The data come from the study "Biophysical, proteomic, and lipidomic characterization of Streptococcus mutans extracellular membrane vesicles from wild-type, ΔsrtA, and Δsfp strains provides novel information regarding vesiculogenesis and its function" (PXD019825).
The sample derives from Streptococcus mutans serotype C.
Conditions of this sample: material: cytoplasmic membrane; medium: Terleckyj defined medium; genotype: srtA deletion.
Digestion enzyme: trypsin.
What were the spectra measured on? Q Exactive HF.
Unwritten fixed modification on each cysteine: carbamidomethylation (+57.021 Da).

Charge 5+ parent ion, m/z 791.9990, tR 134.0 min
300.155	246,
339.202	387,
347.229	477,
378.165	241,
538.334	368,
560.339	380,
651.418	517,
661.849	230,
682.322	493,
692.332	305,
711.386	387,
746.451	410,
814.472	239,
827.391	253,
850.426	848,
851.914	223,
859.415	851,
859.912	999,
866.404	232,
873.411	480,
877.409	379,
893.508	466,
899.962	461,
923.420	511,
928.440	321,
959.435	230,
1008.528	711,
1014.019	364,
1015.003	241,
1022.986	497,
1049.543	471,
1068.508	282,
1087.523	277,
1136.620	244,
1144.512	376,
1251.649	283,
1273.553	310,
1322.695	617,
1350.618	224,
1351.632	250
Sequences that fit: unknown
Neutral mass: 3954.959 Da